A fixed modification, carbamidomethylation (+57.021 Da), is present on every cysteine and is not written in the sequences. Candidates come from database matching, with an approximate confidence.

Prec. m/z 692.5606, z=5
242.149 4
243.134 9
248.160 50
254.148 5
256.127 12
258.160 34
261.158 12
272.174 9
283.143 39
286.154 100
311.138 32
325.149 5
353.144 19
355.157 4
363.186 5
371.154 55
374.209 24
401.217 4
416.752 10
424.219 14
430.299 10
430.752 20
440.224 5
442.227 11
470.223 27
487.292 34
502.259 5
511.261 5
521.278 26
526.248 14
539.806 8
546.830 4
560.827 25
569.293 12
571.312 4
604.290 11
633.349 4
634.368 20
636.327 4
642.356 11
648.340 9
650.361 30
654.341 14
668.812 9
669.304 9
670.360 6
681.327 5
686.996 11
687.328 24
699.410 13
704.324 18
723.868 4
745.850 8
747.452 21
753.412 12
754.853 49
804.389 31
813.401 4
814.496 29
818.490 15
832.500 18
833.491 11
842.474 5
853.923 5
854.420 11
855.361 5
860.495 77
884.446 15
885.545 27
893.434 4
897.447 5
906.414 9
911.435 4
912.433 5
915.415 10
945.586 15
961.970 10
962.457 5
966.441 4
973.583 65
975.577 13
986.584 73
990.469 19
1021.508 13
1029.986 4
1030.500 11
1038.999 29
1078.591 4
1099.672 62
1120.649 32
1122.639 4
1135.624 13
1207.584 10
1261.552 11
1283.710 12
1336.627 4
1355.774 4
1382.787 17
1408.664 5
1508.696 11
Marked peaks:
| m/z | ion |
|---|---|
| 248.160 | y2 |
| 363.186 | y3 |
| 526.248 | y4 |
| 654.341 | y5 |
| 753.412 | y6 |
| 884.446 | y7 |
| 1021.508 | y8 |
| 511.261 | y8++ |
| 1207.584 | y10 |
| 604.290 | y10++ |
| 1336.627 | y11 |
| 668.812 | y11++ |
| 704.324 | y12++ |
| 1508.696 | y13 |
| 754.853 | y13++ |
| 804.389 | y14++ |
| 853.923 | y15++ |
| 911.435 | y16++ |
| 990.469 | y18++ |
| 1038.999 | y19++ |
| 440.224 | b4 |
| 650.361 | b6 |
| 374.209 | b7++ |
| 860.495 | b8 |
| 430.752 | b8++ |
| 973.583 | b9 |
| 487.292 | b9++ |
| 1120.649 | b10 |
| 560.827 | b10++ |
| 1283.710 | b11 |
| 642.356 | b11++ |
| 1382.787 | b12 |
| 636.327 | y5-H2O |
| 502.259 | y8-H2O++ |
| 745.850 | y13-H2O++ |
| 1029.986 | y19-H2O++ |
| 633.349 | b11-H2O++ |
| 256.127 | a3 |
| 832.500 | a8 |
| 945.586 | a9 |
| 254.148 | int. VPG |
| 261.158 | int. LF |
| 283.143 | int. FY-CO |
| 311.138 | int. FY |
| 371.154 | int. PGTD |
| 424.219 | int. LFY |
| 470.223 | int. PGTDV |
| 569.293 | int. PGTDVV |
Match: EGPRPLPLLFYVPGTDVVTAEGEHMVKYDTK [0.99]
Modifications: none; Formula: C158H244N38O47S; Monoisotopic mass: 3457.7592 Da; Mass error: +2.1 ppm; Bond coverage: 23 of 30; Precursor neutral mass: 3457.767 Da
Looks chimeric with: VWITAGDIVLVAK, charge 2, m/z 692.92; its peaks: b2 286.154, y4 430.299, y8 814.496, y10 986.584, y11 1099.672

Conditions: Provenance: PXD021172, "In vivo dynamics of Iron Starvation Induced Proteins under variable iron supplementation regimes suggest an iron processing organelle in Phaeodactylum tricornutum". Biological source: Phaeodactylum tricornutum. Sample details: material: cells. Digestion: trypsin. Instrument = Q Exactive Plus.